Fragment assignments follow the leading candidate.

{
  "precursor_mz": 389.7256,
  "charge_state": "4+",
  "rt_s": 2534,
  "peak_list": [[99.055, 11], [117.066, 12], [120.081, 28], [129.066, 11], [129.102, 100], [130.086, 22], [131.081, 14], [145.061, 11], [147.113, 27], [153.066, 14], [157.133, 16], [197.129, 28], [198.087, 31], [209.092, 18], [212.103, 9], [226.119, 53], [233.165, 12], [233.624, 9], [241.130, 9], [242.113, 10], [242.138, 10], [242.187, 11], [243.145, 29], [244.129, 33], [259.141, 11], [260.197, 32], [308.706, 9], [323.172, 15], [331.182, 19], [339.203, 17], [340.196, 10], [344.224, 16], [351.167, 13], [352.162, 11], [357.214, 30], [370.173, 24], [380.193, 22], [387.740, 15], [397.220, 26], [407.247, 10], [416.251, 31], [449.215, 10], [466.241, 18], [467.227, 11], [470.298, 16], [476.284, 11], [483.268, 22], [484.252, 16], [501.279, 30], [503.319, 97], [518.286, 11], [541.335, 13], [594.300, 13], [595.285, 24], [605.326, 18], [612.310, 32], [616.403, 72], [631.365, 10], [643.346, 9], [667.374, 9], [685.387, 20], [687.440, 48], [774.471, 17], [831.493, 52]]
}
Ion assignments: 117.066 internal GS-CO | 129.102 y1-H2O | 130.086 y1-NH3 | 145.061 internal GS | 147.113 y1 | 212.103 internal NP | 226.119 b2-NH3 | 233.624 b5-H2O++ | 242.113 internal PGS | 242.187 y2-H2O | 243.145 b2 | 244.129 internal DK | 260.197 y2 | 308.706 y5++ | 323.172 b3-NH3 | 340.196 b3 | 344.224 y6++ | 357.214 internal IDK | 370.173 internal PGSQ | 380.193 b4-NH3 | 387.740 y7++ | 397.220 b4 | 407.247 y8-H2O++ | 416.251 y8++ | 466.241 b5-H2O | 467.227 b5-NH3 | 470.298 internal IDKL | 484.252 b5 | 503.319 y4 | 518.286 b11-H2O++ | 594.300 b6-H2O | 595.285 b6-NH3 | 612.310 b6 | 616.403 y5 | 687.440 y6 | 774.471 y7 | 831.493 y8
Match: KNPGSQIGSAIDKLK
Estimated probability: 99%
Could also be: none in contention
Modifications: none; Monoisotopic mass: 1554.8730 Da; Share of listed intensity explained: 70%; Backbone bonds with an ion: 12 of 14; Order taken from the database: K1-N2, D12-K13

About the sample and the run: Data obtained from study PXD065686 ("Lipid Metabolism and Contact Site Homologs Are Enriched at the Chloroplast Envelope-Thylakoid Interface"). The sample comes from Lathyrus oleraceus. Pea chloroplasts were lysed, and membranes were separated on discontinuous then continuous sucrose gradients. Fractions were TCA-precipitated, gel-loaded and digested in-gel with trypsin. Peptides were run by nano-LC-MS/MS on a CSH C18 column with an Orbitrap Eclipse and searched with Mascot. Recorded for this sample: material: chloroplast membrane fraction; extract: sucrose gradient membrane fraction, in-gel tryptic digest. Digestion: trypsin. The instrument in this experiment was Orbitrap Eclipse.